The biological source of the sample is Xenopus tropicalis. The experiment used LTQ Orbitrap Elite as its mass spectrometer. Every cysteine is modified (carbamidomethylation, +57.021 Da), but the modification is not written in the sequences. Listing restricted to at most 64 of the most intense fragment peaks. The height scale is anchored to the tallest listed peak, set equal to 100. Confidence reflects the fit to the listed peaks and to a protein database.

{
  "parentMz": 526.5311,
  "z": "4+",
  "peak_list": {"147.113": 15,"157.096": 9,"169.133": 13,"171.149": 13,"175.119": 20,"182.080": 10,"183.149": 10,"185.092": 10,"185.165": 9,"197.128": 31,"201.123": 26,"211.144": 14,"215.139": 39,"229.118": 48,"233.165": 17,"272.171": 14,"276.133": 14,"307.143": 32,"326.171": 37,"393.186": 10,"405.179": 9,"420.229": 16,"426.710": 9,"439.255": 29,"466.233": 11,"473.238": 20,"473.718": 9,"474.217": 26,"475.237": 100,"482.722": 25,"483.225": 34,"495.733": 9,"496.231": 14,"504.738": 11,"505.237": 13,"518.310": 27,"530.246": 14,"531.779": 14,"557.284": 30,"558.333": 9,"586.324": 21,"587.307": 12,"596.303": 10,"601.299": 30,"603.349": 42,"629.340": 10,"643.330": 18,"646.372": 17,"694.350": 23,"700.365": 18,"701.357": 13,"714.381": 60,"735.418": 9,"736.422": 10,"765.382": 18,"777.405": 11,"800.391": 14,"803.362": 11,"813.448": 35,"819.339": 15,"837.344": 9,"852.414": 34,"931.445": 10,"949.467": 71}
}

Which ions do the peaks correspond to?
147.113 is y1+ +K; 307.143 is y2+ +C; 420.229 is y3+ +L; 557.284 is y4+ +H; 694.350 is y5+ +H; 765.382 is y6+ +A; 852.414 is y7+ +S; 426.710 is y7++; 949.467 is y8+ +P; 475.237 is y8++; 531.779 is y9++ +L; 596.303 is y10++ +E; 211.144 is b2+ +IP; 439.255 is b4+ +VE; 586.324 is b5+ +F; 714.381 is b6+ +Q; 813.448 is b7+ +V; 466.233 is y8-H2O++; 183.149 is a2+; 558.333 is a5+; 157.096 is int. PS-CO; 169.133 is int. PV-CO; 185.092 is int. PS; 197.128 is int. PV; 201.123 is int. VE-CO; 229.118 is int. VE; 276.133 is int. FQ; 326.171 is int. PVE; 393.186 is int. PSAH; 405.179 is int. EFQ; 473.238 is int. PVEF; 530.246 is int. PSAHH; 601.299 is int. PVEFQ; 643.330 is int. PSAHHL; 700.365 is int. PVEFQV; 701.357 is int. PVEFQV isotope

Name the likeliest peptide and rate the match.
  IPVEFQVVELPSAHHLCK (confidence 99%)

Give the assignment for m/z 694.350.
m/z 694.350: y5+, the last 5 residues (HHLCK), charge 1+.

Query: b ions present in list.
b2, b4, b5, b6 and b7.

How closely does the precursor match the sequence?
Error -1.4 ppm vs. calculated m/z 526.5318.